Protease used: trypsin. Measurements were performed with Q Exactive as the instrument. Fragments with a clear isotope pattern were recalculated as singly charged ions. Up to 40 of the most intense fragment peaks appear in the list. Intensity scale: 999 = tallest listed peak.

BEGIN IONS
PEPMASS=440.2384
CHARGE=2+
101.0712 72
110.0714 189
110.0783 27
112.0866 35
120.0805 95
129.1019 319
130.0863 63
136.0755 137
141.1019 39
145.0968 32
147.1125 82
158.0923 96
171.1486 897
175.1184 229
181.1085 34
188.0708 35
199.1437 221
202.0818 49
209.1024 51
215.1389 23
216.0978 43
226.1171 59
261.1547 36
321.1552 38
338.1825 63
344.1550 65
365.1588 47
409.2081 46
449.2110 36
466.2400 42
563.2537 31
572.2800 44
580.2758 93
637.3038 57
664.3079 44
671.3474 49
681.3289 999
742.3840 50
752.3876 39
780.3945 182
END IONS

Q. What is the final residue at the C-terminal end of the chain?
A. Arginine (R)

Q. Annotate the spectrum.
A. y1 (175.1184), y2 (338.1825), y3 (466.2400), y4 (580.2758), y5 (681.3289), y6 (780.3945), b2 (199.1437), y1-NH3 (158.0923), y2-NH3 (321.1552), y3-NH3 (449.2110), y4-NH3 (563.2537), y5-NH3 (664.3079), a2 (171.1486), int. TN (216.0978), int. TNQ (344.1550), immonium Q (101.0712), immonium R-NH3 (112.0866), immonium Y (136.0755)

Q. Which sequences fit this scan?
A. VVTNQYR (0.99)

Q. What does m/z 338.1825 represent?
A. The ion y2 gives the peak at m/z 338.1825; it corresponds to the last 2 residues (YR), charge 1+.

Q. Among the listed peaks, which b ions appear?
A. b2.

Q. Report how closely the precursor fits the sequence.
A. Calculated m/z 440.2378 implies an error of +1.4 ppm.

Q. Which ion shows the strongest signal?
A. It is y5 at m/z 681.3289: the last 5 residues (TNQYR), charge 1+.